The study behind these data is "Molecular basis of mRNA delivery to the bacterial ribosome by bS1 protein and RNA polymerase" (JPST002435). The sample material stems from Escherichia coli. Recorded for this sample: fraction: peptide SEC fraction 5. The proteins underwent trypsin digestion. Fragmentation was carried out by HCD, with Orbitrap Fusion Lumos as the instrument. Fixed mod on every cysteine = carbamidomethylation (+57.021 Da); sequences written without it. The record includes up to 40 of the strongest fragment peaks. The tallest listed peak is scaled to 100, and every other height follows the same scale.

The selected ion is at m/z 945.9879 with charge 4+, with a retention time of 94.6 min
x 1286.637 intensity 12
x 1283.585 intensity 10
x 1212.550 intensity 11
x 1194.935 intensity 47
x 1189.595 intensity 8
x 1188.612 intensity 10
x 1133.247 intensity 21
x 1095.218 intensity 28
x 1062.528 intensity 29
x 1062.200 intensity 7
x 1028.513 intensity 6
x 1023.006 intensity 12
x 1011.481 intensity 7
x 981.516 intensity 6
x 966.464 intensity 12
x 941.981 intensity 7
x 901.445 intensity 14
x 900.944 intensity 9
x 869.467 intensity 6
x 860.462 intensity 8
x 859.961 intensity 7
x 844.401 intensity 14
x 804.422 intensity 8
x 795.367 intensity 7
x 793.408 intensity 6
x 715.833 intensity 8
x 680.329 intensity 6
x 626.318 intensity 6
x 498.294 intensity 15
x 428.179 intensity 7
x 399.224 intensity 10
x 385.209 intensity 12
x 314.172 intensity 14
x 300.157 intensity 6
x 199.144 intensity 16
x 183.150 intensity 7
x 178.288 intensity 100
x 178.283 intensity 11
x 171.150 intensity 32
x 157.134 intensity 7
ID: VVDALVTNFHLPESTLIMLVSAFAGYQHTMNAYK, probability 90%
PTMs: none
Elemental formula: C173H266N42O49S2
Calculated mass: 3779.9055 Da
Matched intensity: 55%
Species: Escherichia coli
Residues whose order the peaks leave open: N8-L11, P12-L16, V20-A22, G25-K34
Explained peaks: y(32)^3 1194.935; a(2) 171.150; y(29)^3 1095.218; b(2) 199.144; b(5) 498.294; y(15)^2 844.401; y(16)^2 isotope 901.445; b(3) 314.172; y(23)^2 1286.637; b(4) 385.209; y(17)^2 966.464; y(18)^2 1023.006; y(10) 1212.550; y(11) 1283.585; int(VDAL) 399.224; y(16)^2 900.944; y(12)^2 715.833; b(16)-NH3^2 860.462; y(28)^3 1062.200; b(16)-H2O^2 859.961; y(27)^3 1028.513; int(DAL) 300.157